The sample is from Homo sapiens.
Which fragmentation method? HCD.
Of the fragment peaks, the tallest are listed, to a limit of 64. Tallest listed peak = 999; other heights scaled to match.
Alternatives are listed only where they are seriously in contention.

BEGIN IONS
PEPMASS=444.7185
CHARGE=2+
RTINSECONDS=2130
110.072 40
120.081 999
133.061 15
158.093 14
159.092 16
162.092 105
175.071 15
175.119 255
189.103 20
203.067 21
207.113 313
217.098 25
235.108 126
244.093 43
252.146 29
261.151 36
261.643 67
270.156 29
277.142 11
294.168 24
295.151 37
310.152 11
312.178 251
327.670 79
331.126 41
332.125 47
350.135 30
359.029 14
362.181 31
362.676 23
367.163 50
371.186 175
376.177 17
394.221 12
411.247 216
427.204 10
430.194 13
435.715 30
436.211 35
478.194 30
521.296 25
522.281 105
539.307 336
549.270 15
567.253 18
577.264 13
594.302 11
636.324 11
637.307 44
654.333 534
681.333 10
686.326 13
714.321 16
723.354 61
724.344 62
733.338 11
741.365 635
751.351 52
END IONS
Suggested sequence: FSDQVHR
How sure: 90%
Elemental formula: C38H57N13O12 | Theoretical neutral mass: 887.4250 Da | Error: -2.8 ppm | Matched intensity: 92% | Cleavages seen: 6 of 6 | From protein: 1-aminocyclopropane-1-carboxylate synthase-like protein 1 (ACCS, Q96QU6) | Neutral mass: 887.422 Da | Order not fixed by the main ion series: none
Peak identities: 175.119 [y1] | 312.178 [y2] | 411.247 [y3] | 539.307 [y4] | 270.156 [y4(2+)] | 654.333 [y5] | 327.670 [y5(2+)] | 741.365 [y6] | 371.186 [y6(2+)] | 235.108 [b2] | 350.135 [b3] | 478.194 [b4] | 577.264 [b5] | 714.321 [b6] | 158.093 [y1-17] | 294.168 [y2-18] | 295.151 [y2-17] | 394.221 [y3-17] | 521.296 [y4-18] | 522.281 [y4-17] | 261.643 [y4-17(2+)] | 636.324 [y5-18] | 637.307 [y5-17] | 723.354 [y6-18] | 724.344 [y6-17] | 362.181 [y6-18(2+)] | 362.676 [y6-17(2+)] | 217.098 [b2-18] | 332.125 [b3-18] | 207.113 [a2] | 549.270 [a5] | 686.326 [a6] | 435.715 [precursor-18(2+)] | 436.211 [precursor-17(2+)] | 175.071 [int SD-28] | 203.067 [int SD] | 244.093 [int DQ] | 331.126 [int SDQ] | 430.194 [int SDQV] | 110.072 [imm H] | 120.081 [imm F]